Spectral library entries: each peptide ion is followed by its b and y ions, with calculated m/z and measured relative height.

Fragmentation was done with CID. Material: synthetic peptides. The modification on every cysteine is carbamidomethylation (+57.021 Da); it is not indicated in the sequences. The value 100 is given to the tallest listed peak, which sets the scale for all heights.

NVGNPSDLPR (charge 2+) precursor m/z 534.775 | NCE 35
<pre>
175.119|1% y1
214.119|28% b2
271.140|5% b3
272.172|14% y2
294.161|1% y5^2
342.687|4% y6^2
385.183|37% b4
385.256|37% y3
399.709|1% y7^2
428.220|1% y8^2
477.754|8% y9^2
500.283|3% y4
569.268|1% b6
587.315|3% y5
684.295|91% b7
684.367|91% y6
797.379|5% b8
798.410|15% y7
855.432|100% y8
894.432|1% b9
954.500|1% y9
</pre>

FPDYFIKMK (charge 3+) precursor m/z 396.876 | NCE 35
<pre>
139.580|1% y2^2
147.113|1% y1
203.628|1% y3^2
245.128|1% b2
260.170|1% y4^2
278.153|1% y2
333.704|1% y5^2
360.155|2% b3
406.248|2% y3
415.236|5% y6^2
456.237|1% b7^2
472.749|10% y7^2
519.332|3% y4
521.276|100% y8^2
521.757|100% b8^2
523.219|3% b4
666.401|2% y5
670.287|1% b5
783.371|1% b6
829.464|2% y6
911.466|1% b7
944.491|1% y7
</pre>

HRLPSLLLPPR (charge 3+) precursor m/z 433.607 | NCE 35
<pre>
175.119|4% y1
185.116|4% y3^2
204.129|1% b3^2
241.658|3% y4^2
252.656|1% b4^2
272.172|2% y2
294.167|1% b2
296.172|3% b5^2
298.200|1% y5^2
352.714|13% b6^2
369.224|48% y3
398.258|1% y7^2
407.251|2% b3
409.256|100% b7^2
446.784|1% y8^2
465.798|32% b8^2
482.309|22% y4
503.326|2% y9^2
504.304|1% b4
514.324|2% b9^2
562.851|1% b10^2
581.377|1% y10^2
591.336|4% b5
595.393|7% y5
704.420|6% b6
708.477|1% y6
795.509|1% y7
817.504|6% b7
930.588|1% b8
1005.646|1% y9
</pre>

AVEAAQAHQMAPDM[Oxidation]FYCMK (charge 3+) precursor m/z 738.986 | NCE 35
<pre>
278.153|1% y2
300.155|4% b3
301.127|5% y4^2
371.193|4% b4
438.184|5% y3
442.230|5% b5
448.179|3% y6^2
505.693|8% y7^2
519.245|10% b10^2
554.219|100% y8^2
570.288|6% b6
589.738|10% y9^2
601.247|6% y4
603.290|4% b12^2
641.325|4% b7
655.258|4% y10^2
660.804|12% b13^2
719.287|3% y11^2
734.321|1% b14^2
748.316|3% y5
778.384|3% b8
787.817|5% y12^2
807.856|6% b15^2
823.335|10% y13^2
887.364|14% y14^2
889.387|10% b16^2
895.351|9% y6
906.443|6% b9
922.883|19% y15^2
958.402|31% y16^2
969.403|4% b17^2
1010.378|4% y7
1022.923|77% y17^2
1034.923|7% b18^2
1037.483|14% b10
1072.457|2% y18^2
1107.431|39% y8
1108.520|50% b11
1178.468|4% y9
1205.573|1% b12
1320.600|1% b13
</pre>

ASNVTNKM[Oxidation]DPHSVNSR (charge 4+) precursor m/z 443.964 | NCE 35
<pre>
159.076|4% b2
175.119|1% y1
238.135|1% y4^2
262.151|1% y2
266.140|1% y7^3
273.119|1% b3
281.651|1% y5^2
350.180|1% y6^2
353.494|1% y9^3
358.190|1% b7^2
372.188|4% b4
376.194|1% y3
396.193|1% y10^3
398.707|100% y7^2
404.521|2% b11^3
431.708|3% b8^2
433.531|1% b12^3
434.207|2% y11^3
456.220|1% y8^2
466.554|1% b13^3
467.889|8% y12^3
473.235|1% b5
475.262|1% y4
489.221|76% b9^2
500.912|7% y13^3
529.738|2% y9^2
533.579|3% b15^3
538.927|77% y14^3
562.294|10% y5
587.278|1% b6
593.785|1% y10^2
606.277|9% b11^2
650.807|1% y11^2
699.328|1% b13^2
699.353|1% y6
701.331|1% y12^2
715.373|1% b7
756.349|1% b14^2
796.406|1% y7
799.865|1% b15^2
807.886|1% y14^2
862.409|1% b8
1211.547|1% b11
</pre>

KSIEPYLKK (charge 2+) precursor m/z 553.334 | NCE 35
<pre>
216.134|4% b2
275.208|9% y2
276.181|2% y4^2
278.160|1% b5^2
329.218|4% b3
359.692|1% b6^2
388.292|3% y3
389.229|1% y6^2
416.234|3% b7^2
458.261|15% b4
480.282|7% b8^2
489.287|34% y8^2
648.408|51% y5
718.377|6% b6
777.451|17% y6
831.461|47% b7
890.535|29% y7
959.556|79% b8
977.567|100% y8
</pre>

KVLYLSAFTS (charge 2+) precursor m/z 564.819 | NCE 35
<pre>
207.098|7% y2
228.171|2% b2
309.205|1% b5^2
341.255|8% b3
354.166|5% y3
388.239|1% b7^2
425.203|3% y4
461.773|3% b8^2
504.318|21% b4
512.235|100% y5
512.297|100% b9^2
617.402|45% b5
625.319|15% y6
704.434|9% b6
775.471|14% b7
788.383|12% y7
901.467|5% y8
922.540|30% b8
1000.535|7% y9
1023.587|11% b9
</pre>

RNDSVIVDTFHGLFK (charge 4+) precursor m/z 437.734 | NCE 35
<pre>
136.079|1% b2^2
147.113|1% y1
201.120|1% y5^3
204.136|1% y3^2
237.109|5% b4^2
250.143|1% y6^3
271.151|1% b2
286.643|7% b5^2
294.181|1% y2
301.176|1% y5^2
322.168|1% y8^3
343.185|8% b6^2
355.191|9% y9^3
374.711|1% y6^2
386.178|2% b3
392.885|56% y10^3
407.265|1% y3
425.235|2% y7^2
425.908|6% y11^3
428.883|6% b11^3
450.233|1% b8^2
454.919|8% y12^3
464.287|1% y4
473.210|16% b4
482.748|9% y8^2
485.584|1% b13^3
493.261|1% y13^3
500.757|1% b9^2
531.275|1% y14^3
532.282|31% y9^2
534.607|1% b14^3
572.279|26% b5
574.291|1% b10^2
588.824|100% y10^2
601.346|1% y5
638.358|5% y11^2
671.331|1% b12^2
681.874|1% y12^2
685.363|3% b6
748.414|1% y6
784.431|1% b7
796.409|1% y14^2
849.462|1% y7
899.458|1% b8
964.489|1% y8
</pre>

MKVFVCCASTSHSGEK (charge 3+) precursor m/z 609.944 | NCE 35
<pre>
180.109|1% b3^2
260.143|7% b2
276.155|1% y2
279.138|1% y5^2
303.178|1% b5^2
322.654|2% y6^2
333.177|2% y3
359.211|7% b3
373.177|2% y7^2
383.193|1% b6^2
416.693|2% y8^2
420.209|4% y4
452.212|2% y9^2
463.208|3% b7^2
498.727|2% b8^2
506.280|4% b4
532.227|5% y10^2
557.268|4% y5
605.348|1% b5
612.243|1% y11^2
636.283|1% b11^2
644.300|9% y6
661.777|9% y12^2
704.812|3% b12^2
735.311|42% y13^2
745.348|7% y7
748.328|2% b13^2
765.379|18% b6
776.839|8% b14^2
784.845|100% y14^2
832.380|11% y8
841.360|6% b15^2
848.893|8% y15^2
903.417|4% y9
925.409|2% b7
996.446|2% b8
1063.447|3% y10
1083.478|1% b9
1184.526|1% b10
1223.478|2% y11
1271.558|1% b11
1322.546|1% y12
1552.671|1% b14
</pre>

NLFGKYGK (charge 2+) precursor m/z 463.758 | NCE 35
<pre>
147.113|1% y1
204.134|1% y2
228.134|16% b2
350.195|7% y6^2
367.198|5% y3
375.203|15% b3
390.706|1% b7^2
406.737|13% y7^2
432.224|1% b4
495.293|1% y4
552.314|30% y5
560.319|1% b5
699.382|100% y6
723.382|1% b6
780.404|2% b7
812.466|1% y7
</pre>

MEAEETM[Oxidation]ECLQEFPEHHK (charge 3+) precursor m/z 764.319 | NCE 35
<pre>
261.090|6% b2
275.640|1% y4^2
284.172|1% y2
324.167|1% y5^2
332.127|3% b3
421.231|1% y3
461.170|2% b4
462.222|1% y7^2
526.251|2% y8^2
550.273|1% y4
582.793|3% y9^2
590.213|3% b5
647.326|6% y5
662.809|3% y10^2
691.260|3% b6
727.330|4% y11^2
794.394|3% y6
800.848|5% y12^2
838.296|1% b7
851.372|14% y13^2
915.893|10% y14^2
923.437|3% y7
967.338|1% b8
980.414|24% y15^2
1004.392|2% b16^2
1015.933|100% y16^2
1051.496|1% y8
1072.922|3% b17^2
1080.454|18% y17^2
1127.369|1% b9
1164.580|1% y9
1240.453|1% b10
1324.610|1% y10
1368.512|1% b11
1497.554|1% b12
1644.623|1% b13
1741.675|1% b14
</pre>

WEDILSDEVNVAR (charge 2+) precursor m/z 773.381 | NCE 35
<pre>
246.156|7% y2
316.129|12% b2
344.193|1% y6^2
345.224|5% y3
431.156|21% b3
445.222|1% y8^2
459.267|23% y4
544.240|19% b4
558.306|15% y10^2
558.336|15% y5
615.820|1% y11^2
657.324|26% b5
680.341|1% y12^2
687.378|17% y6
744.356|8% b6
802.405|28% y7
859.383|5% b7
889.437|100% y8
988.426|4% b8
1002.521|72% y9
1087.494|8% b9
1115.605|11% y10
1201.537|3% b10
1230.632|31% y11
1300.606|7% b11
1359.675|1% y12
1371.643|3% b12
</pre>

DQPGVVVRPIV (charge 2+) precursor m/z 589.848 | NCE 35
<pre>
231.170|1% y2
244.093|8% b2
328.223|6% y3
341.146|1% b3
341.734|1% y6^2
391.268|1% y7^2
398.167|1% b4
419.779|1% y8^2
426.240|1% b8^2
468.305|100% y9^2
474.767|1% b9^2
484.324|10% y4
497.235|14% b5
531.309|3% b10^2
583.393|6% y5
596.304|1% b6
682.461|29% y6
695.372|6% b7
781.529|2% y7
838.551|2% y8
851.473|10% b8
935.604|32% y9
948.526|1% b9
1061.610|1% b10
1063.662|1% y10
</pre>